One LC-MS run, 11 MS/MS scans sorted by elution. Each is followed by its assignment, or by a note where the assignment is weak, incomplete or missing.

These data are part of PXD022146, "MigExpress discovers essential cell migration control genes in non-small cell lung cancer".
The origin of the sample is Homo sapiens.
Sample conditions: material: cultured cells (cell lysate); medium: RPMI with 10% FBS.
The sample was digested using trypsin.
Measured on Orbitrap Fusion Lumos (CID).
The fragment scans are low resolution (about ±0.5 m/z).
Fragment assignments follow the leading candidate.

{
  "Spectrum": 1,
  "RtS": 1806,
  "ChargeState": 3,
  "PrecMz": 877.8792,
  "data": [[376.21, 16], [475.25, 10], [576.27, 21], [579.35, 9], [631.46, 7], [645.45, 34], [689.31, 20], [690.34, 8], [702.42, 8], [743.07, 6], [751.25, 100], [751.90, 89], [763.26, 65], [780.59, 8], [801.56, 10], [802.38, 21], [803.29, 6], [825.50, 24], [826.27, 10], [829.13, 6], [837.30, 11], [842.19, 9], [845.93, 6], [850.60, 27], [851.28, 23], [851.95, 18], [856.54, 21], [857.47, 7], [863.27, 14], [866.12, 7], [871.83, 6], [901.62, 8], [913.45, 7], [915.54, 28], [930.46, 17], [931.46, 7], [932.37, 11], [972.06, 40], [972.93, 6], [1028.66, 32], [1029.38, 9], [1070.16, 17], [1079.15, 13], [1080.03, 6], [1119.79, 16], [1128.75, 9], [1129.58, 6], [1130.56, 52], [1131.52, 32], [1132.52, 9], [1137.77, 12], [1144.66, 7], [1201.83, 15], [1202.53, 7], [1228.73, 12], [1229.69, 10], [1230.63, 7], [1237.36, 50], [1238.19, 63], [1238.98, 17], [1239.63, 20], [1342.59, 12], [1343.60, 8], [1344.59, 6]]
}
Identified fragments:
- 376.21: y1
- 475.25: y2
- 576.27: y3
- 645.45: b5²⁺
- 689.31: y4
- 690.34: y4+i
- 702.42: b2
- 751.25: b7²⁺
- 763.26: y14³⁺
- 802.38: y5
- 850.60: y11²⁺
- 851.28: b9²⁺
- 871.83: precursor-H2O³⁺
- 913.45: y6-NH3
- 915.54: b10²⁺
- 930.46: y6
- 931.46: y6+i
- 932.37: b4
- 972.06: b11²⁺
- 1028.66: b12²⁺
- 1070.16: b13-H2O²⁺
- 1079.15: b13²⁺
- 1128.75: b14²⁺
- 1130.56: y8
- 1131.52: y8+i
- 1144.66: y14²⁺
- 1342.59: y10
- 1343.60: y10+i
Suggested sequence: (+229.16)-DK(+229.16)TEK(+229.16)PDTVQLLTVK(+229.16)
Est. probability: 99%
Formula: C107[13C]16H211N23[15N]4O34
Calculated monoisotopic mass: 2630.6030 Da
Precursor error: +4.9 ppm
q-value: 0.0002

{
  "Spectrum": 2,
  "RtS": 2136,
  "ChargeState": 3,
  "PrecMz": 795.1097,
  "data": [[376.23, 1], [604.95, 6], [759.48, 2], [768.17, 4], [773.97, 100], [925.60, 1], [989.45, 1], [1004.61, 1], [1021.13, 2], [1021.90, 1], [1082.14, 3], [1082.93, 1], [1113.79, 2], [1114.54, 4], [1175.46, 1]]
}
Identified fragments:
- 376.23: y1
- 604.95: y8²⁺
Suggested sequence: (+229.16)-ITM(+15.99)QNLNDRLASYLEK(+229.16)
Est. probability: 60%
Could also be: something unlisted, probability 40%

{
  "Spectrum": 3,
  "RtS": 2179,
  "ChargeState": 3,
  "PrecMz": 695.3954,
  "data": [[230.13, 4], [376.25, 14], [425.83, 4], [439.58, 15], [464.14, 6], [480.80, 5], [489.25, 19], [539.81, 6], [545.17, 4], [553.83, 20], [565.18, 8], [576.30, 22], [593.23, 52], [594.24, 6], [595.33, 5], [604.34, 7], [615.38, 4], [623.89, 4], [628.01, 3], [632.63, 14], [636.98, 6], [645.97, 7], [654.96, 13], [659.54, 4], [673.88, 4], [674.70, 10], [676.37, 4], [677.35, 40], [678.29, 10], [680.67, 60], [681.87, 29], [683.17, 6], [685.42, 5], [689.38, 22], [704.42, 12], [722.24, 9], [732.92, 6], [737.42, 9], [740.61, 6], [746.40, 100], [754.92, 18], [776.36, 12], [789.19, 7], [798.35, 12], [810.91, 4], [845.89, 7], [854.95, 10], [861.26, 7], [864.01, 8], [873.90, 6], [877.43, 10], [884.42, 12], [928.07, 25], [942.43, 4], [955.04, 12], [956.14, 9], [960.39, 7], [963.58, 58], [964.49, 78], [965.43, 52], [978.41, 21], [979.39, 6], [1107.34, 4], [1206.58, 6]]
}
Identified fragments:
- 376.25: y1
- 439.58: b5²⁺ or y6²⁺
- 464.14: b2
- 489.25: y2
- 553.83: b7²⁺
- 565.18: a3
- 576.30: y3
- 593.23: b3
- 594.24: b3+i
- 654.96: b9²⁺
- 677.35: y4
- 678.29: y4+i
- 689.38: precursor-H2O³⁺
- 704.42: b10²⁺
- 722.24: b4
- 737.42: y11-H2O²⁺
- 746.40: y11²⁺
- 754.92: b11²⁺
- 776.36: y5
- 798.35: b12²⁺
- 810.91: y12²⁺
- 845.89: b13-H2O²⁺
- 854.95: b13²⁺
- 861.26: b5-NH3
- 877.43: y6
- 884.42: y13²⁺
- 960.39: b6-NH3
- 978.41: y7
- 979.39: y7+i
- 1206.58: y9
Suggested sequence: (+229.16)-SFEERVETTVTSLK(+229.16)
Est. probability: 99%
Formula: C86[13C]8H156N20[15N]2O30
Calculated monoisotopic mass: 2083.1567 Da
Precursor error: +3.7 ppm
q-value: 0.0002

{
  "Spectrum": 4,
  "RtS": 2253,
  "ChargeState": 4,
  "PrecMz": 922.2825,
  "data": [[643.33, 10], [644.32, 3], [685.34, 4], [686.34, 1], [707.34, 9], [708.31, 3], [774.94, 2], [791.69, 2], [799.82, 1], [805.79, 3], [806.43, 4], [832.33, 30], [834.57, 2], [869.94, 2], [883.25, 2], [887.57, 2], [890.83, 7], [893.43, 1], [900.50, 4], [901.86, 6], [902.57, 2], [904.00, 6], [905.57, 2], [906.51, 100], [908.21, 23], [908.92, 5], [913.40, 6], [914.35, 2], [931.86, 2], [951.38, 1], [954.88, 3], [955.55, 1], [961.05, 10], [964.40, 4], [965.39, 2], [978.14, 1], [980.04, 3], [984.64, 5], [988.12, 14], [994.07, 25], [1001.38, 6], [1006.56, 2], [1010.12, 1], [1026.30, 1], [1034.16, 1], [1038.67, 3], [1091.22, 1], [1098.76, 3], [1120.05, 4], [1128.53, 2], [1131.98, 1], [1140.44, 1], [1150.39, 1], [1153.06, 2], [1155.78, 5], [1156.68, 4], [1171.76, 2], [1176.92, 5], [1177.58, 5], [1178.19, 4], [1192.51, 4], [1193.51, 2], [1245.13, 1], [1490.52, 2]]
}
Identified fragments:
- 685.34: b5
- 686.34: b5+i
- 707.34: y4
- 708.31: y4+i
- 806.43: y5
- 832.33: b18³⁺
- 834.57: b12²⁺
- 908.21: b20³⁺
- 908.92: y13-H2O²⁺
- 913.40: b7
- 914.35: b7+i
- 961.05: b22³⁺
- 964.40: y7
- 965.39: y7+i
- 988.12: b23-H2O³⁺ or b23-NH3³⁺
- 994.07: b23³⁺
- 1038.67: y16²⁺
- 1192.51: y9
- 1193.51: y9+i
Suggested sequence: (+229.16)-VSGPDLDLNLK(+229.16)GPSLK(+229.16)GDLDASVPSM(+15.99)K(+229.16)
Est. probability: 99%
Formula: C151[13C]16H281N35[15N]4O50S
Calculated monoisotopic mass: 3685.0783 Da
Precursor error: +6.1 ppm
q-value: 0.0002

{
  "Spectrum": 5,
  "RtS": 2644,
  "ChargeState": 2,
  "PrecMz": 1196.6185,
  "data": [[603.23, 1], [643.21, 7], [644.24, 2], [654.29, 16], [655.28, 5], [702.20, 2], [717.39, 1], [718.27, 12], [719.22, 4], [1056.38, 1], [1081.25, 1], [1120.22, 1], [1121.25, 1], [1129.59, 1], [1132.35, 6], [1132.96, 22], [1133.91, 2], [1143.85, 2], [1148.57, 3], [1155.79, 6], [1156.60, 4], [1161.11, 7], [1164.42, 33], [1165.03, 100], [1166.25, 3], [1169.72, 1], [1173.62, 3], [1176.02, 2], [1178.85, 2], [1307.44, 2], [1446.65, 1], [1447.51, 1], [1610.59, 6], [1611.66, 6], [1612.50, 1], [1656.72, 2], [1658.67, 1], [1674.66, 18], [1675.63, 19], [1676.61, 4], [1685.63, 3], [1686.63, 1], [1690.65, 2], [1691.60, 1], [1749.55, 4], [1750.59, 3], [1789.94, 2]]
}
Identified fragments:
- 603.23: b3
- 643.21: y6
- 644.24: y6+i
- 718.27: b4
- 719.22: b4+i
- 1173.62: b9
- 1656.72: y16-H2O
- 1674.66: y16
- 1675.63: y16+i
- 1749.55: b14
- 1750.59: b14+i
Suggested sequence: (+229.16)-M(+15.99)LLDPMGGIVM(+15.99)TNDGNAILR
Est. probability: 90%
Formula: C98[13C]4H175N26[15N]O32S3
Calculated monoisotopic mass: 2391.2163 Da
Precursor error: +2.6 ppm
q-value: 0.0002

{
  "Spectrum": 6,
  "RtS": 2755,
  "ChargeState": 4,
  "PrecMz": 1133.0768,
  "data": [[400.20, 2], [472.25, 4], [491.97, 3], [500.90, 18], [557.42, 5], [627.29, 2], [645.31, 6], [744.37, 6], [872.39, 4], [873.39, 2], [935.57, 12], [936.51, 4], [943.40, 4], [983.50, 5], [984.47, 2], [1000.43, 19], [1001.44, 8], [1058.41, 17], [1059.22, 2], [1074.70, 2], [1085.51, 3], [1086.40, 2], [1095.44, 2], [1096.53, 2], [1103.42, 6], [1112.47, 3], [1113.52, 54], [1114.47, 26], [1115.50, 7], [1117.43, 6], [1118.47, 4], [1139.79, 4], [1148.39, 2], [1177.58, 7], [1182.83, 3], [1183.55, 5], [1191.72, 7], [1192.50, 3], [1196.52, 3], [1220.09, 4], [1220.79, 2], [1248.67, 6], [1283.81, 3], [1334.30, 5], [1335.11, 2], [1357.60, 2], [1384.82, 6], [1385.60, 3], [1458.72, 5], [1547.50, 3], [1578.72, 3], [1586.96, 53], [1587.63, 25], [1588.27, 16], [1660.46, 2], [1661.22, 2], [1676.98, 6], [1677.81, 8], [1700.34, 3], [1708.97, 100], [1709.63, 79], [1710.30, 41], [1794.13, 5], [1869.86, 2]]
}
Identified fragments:
- 400.20: b2
- 500.90: b9²⁺
- 627.29: b5-H2O
- 645.31: b5
- 744.37: b6
- 872.39: b7
- 873.39: b7+i
- 935.57: y16²⁺
- 943.40: b8
- 1000.43: b9
- 1001.44: b9+i
- 1058.41: y27³⁺ or b27³⁺
- 1113.52: b10
- 1114.47: b10+i
- 1283.81: y22²⁺
- 1334.30: y23²⁺
- 1357.60: b12
- 1384.82: y24²⁺
- 1586.96: y27²⁺
- 1587.63: b27²⁺
- 1660.46: y28²⁺
- 1708.97: y29²⁺
- 1869.86: y16
Suggested sequence: (+229.16)-AVSTGVQAGIPM(+15.99)PC(+57.02)FTTALSFYDGYRHEMLPASLIQAQR
Est. probability: 98%
Formula: C198[13C]4H315N52[15N]O59S3
Calculated monoisotopic mass: 4528.2544 Da
Precursor error: +5.2 ppm
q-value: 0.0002

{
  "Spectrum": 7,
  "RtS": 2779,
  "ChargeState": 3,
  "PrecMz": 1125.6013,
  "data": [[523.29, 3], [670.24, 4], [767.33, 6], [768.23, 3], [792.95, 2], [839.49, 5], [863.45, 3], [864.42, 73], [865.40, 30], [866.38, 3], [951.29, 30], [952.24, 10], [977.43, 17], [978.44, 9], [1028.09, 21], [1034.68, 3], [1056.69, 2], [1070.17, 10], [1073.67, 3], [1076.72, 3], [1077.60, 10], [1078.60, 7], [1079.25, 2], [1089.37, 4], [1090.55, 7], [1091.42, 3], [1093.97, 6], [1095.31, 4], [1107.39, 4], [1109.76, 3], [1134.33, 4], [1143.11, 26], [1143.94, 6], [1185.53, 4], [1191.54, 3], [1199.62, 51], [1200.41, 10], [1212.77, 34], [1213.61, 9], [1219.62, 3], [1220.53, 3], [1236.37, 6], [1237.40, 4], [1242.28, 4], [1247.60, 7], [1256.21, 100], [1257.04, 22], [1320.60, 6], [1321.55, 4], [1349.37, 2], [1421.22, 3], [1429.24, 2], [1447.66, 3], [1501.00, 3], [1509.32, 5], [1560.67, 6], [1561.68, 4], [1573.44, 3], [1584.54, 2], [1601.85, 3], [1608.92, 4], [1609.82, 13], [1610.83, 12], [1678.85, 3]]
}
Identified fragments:
- 523.29: y2
- 670.24: y3
- 767.33: y4
- 768.23: y4+i
- 839.49: y10²⁺
- 864.42: y5
- 865.40: y5+i
- 951.29: b6
- 952.24: b6+i
- 977.43: y6 or y12²⁺
- 1028.09: b14²⁺
- 1034.68: y13²⁺
- 1070.17: y14²⁺
- 1089.37: b8-H2O
- 1090.55: y7
- 1091.42: y7+i
- 1107.39: b8
- 1143.11: b16²⁺
- 1199.62: b17²⁺
- 1212.77: y17²⁺
- 1219.62: y8
- 1220.53: y8+i
- 1236.37: b9
- 1237.40: b9+i
- 1256.21: b18²⁺
- 1349.37: y20²⁺
- 1429.24: y21²⁺
- 1509.32: y22²⁺
- 1584.54: b12
Suggested sequence: (+229.16)-QC(+57.02)C(+57.02)GTDGVEANYIK(+229.16)TEILPPFFK(+229.16)
Est. probability: 99%
Formula: C144[13C]12H243N32[15N]3O43S2
Calculated monoisotopic mass: 3373.7659 Da
Precursor error: +4.8 ppm
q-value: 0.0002

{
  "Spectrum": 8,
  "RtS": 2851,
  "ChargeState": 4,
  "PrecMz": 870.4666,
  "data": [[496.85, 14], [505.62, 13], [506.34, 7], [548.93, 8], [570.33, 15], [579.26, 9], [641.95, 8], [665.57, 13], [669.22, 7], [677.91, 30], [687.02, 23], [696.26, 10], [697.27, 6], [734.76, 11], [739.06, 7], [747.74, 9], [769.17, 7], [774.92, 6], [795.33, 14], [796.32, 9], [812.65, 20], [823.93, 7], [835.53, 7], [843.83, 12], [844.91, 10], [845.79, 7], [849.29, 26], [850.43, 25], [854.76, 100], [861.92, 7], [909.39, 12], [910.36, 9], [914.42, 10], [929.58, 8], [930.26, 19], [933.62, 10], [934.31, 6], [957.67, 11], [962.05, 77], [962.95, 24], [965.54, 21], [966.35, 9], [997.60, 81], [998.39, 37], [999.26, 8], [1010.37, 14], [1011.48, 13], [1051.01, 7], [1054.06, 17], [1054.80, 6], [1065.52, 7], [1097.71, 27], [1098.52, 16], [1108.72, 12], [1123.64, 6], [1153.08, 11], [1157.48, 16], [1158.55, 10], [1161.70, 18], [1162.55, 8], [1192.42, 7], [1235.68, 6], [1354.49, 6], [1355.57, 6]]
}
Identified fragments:
- 548.93: y5²⁺
- 665.57: y13³⁺
- 696.26: b4
- 774.92: y16³⁺
- 795.33: b5
- 796.32: b5+i
- 823.93: y17³⁺
- 854.76: b14-H2O²⁺
- 909.39: b6
- 933.62: y11²⁺
- 962.05: y12²⁺
- 997.60: y13²⁺
- 1010.37: b7
- 1051.01: y23³⁺
- 1054.06: y14²⁺
- 1097.71: y15²⁺
- 1123.64: b18²⁺
- 1157.48: b8
- 1158.55: b8+i
- 1161.70: y16²⁺
- 1354.49: b10-H2O
Suggested sequence: (+229.16)-VGFYVNTFQSIAGLEENFHK(+229.16)EM(+15.99)SK(+229.16)
Est. probability: 99%
Formula: C150[13C]12H247N34[15N]3O45S
Calculated monoisotopic mass: 3477.8211 Da
Precursor error: +4.6 ppm
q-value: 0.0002

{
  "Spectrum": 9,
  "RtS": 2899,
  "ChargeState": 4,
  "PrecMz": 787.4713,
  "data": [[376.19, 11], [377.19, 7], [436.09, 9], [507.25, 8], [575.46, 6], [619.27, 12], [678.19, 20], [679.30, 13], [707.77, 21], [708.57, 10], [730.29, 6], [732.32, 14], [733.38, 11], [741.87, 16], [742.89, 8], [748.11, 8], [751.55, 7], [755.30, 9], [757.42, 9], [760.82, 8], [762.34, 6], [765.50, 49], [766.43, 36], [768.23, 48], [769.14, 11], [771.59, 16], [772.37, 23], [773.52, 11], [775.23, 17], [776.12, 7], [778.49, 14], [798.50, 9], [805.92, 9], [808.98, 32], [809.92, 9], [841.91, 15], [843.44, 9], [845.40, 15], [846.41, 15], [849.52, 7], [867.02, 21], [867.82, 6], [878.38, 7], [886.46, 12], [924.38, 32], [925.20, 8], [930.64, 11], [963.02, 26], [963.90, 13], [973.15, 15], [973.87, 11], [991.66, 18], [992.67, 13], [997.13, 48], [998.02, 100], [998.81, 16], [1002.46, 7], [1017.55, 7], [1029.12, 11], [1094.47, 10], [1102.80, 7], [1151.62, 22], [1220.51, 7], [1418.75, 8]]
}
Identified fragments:
- 376.19: y1
- 619.27: b3
- 707.77: b8²⁺
- 732.32: b4
- 751.55: b9²⁺
- 768.23: y13³⁺
- 805.92: y14³⁺
- 808.98: b10²⁺
- 845.40: b5
- 867.02: y10²⁺
- 924.38: y11²⁺ or y17³⁺
- 963.02: b12-H2O²⁺
- 1029.12: b13²⁺
Suggested sequence: (+229.16)-FLELLPK(+229.16)DSDYYNMLLK(+229.16)K(+229.16)
Est. probability: 90%
Formula: C137[13C]16H244N26[15N]4O37S
Calculated monoisotopic mass: 3145.8273 Da
Precursor error: +9.2 ppm
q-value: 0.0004

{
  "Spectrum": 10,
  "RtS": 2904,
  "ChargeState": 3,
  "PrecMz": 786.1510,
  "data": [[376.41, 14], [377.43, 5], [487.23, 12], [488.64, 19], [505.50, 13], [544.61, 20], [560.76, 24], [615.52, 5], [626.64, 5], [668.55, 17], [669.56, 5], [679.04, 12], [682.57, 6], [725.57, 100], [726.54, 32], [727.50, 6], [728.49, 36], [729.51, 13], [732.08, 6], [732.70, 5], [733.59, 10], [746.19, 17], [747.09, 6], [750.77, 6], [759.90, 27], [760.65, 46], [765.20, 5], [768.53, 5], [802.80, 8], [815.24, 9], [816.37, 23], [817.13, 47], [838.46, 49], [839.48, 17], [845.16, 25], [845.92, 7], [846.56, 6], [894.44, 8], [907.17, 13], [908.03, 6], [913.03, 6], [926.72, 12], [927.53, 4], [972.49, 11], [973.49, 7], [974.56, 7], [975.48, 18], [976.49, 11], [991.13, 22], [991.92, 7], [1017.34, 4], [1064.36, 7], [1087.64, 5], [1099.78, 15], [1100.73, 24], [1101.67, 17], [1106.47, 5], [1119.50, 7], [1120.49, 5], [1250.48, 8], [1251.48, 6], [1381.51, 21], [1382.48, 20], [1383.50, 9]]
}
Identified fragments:
- 376.41: y1
- 488.64: y8³⁺
- 544.61: y5²⁺
- 682.57: b4
- 732.08: y8²⁺
- 733.59: y2
- 838.46: y10²⁺
- 846.56: y3
- 894.44: b6
- 1087.64: y5
Suggested sequence: (+229.16)-FASFPDYLVIQIK(+229.16)K(+229.16)
Est. probability: 90%
Formula: C106[13C]12H185N20[15N]3O26
Calculated monoisotopic mass: 2355.4175 Da
Precursor error: +5.8 ppm
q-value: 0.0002

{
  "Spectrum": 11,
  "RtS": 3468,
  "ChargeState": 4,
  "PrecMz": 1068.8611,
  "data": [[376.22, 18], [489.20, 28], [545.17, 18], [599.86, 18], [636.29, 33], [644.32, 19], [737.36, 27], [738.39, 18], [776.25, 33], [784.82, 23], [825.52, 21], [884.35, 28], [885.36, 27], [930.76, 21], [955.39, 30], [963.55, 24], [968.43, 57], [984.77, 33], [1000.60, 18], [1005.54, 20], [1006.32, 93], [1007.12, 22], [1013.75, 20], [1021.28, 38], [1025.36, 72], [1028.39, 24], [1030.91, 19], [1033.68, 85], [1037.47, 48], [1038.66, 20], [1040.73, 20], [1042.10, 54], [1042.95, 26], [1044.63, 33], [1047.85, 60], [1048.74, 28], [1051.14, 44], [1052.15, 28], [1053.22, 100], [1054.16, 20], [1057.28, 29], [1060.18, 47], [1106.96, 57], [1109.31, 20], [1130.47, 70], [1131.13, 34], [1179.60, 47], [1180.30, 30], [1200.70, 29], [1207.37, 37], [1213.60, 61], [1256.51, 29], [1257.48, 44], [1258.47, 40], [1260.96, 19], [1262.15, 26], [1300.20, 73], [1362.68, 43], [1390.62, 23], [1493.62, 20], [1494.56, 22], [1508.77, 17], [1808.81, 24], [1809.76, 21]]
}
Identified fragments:
- 376.22: y1
- 489.20: y2
- 636.29: y3
- 737.36: y4
- 784.82: b10²⁺
- 884.35: y5
- 930.76: b18³⁺
- 955.39: y6
- 968.43: b19³⁺
- 1006.32: b20³⁺
- 1025.36: b21³⁺
- 1106.96: b24³⁺
- 1130.47: b25³⁺
- 1179.60: b26³⁺
- 1200.70: y9
- 1257.48: b16²⁺ or y10
- 1262.15: b28³⁺
- 1508.77: b20²⁺
Suggested sequence: (+229.16)-VADK(+229.16)IQLINNM(+15.99)LDK(+229.16)VNEM(+15.99)IIGGGMAFTFLK(+229.16)
Est. probability: 60%
Could also be: (+229.16)-VADK(+229.16)IQLINNM(+15.99)LDK(+229.16)VNEMIIGGGM(+15.99)AFTFLK(+229.16), probability 20%; (+229.16)-VADK(+229.16)IQLINNMLDK(+229.16)VNEM(+15.99)IIGGGM(+15.99)AFTFLK(+229.16), probability 5%